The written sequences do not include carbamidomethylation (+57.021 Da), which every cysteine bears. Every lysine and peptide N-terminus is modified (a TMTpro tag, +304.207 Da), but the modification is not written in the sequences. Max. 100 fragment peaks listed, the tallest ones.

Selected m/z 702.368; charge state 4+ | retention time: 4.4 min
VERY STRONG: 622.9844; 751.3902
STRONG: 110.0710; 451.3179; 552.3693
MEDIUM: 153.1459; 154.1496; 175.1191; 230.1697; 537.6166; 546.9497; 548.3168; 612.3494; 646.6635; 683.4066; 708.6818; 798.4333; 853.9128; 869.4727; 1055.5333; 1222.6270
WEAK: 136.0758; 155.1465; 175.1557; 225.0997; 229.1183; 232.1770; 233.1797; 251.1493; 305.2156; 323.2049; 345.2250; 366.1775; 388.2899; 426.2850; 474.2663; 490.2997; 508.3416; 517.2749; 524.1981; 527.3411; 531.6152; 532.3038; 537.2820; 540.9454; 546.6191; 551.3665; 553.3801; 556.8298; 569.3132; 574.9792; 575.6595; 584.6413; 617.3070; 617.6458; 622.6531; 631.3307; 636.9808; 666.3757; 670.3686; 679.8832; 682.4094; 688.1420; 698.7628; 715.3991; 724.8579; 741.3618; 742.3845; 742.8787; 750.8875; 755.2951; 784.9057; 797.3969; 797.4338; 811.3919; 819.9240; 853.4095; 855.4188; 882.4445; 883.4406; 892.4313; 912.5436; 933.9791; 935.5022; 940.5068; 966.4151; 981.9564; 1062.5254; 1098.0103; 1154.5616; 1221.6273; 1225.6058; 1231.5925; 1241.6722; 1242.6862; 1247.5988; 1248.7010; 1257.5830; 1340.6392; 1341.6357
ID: NKEDQYDHLDAADMTK
Assignment confidence: firm, 99%
PTMs: only the fixed ones
Calculated mass: 2805.4425 Da
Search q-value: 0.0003
Protein match: Heat shock 70 kDa protein 4 (HSPA4, P34932)
Organism: Homo sapiens
What each peak is: 110.07 = immonium H; 136.08 = immonium Y; 229.12 = internal LD; 251.15 = internal HL; 305.22 = tag ion; 366.18 = internal DHL; 426.29 = b2++; 451.32 = y1; 546.95 = b8+++; 548.32 = b4++; 552.37 = y2; 584.64 = b9+++; 612.35 = b5++; 622.98 = b10+++; 646.66 = b11+++; 666.38 = y3-NH3; 683.41 = y3; 708.68 = b13+++; 742.38 = b7-H2O++; 742.88 = b7-NH3++; 751.39 = b7++; 798.43 = y4; 819.92 = b8++; 869.47 = y5; 933.98 = b10++; 940.51 = y6; 1055.53 = y7; 1062.53 = b13++

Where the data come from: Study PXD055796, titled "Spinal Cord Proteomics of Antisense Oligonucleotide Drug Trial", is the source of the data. Material from Homo sapiens was analysed. The sample: run type: fraction series; material: spinal cord tissue; extract: high-pH reversed-phase peptide fraction; fraction: 62. Protease for the digest: trypsin. Instrument: Orbitrap Astral; fragmentation: HCD.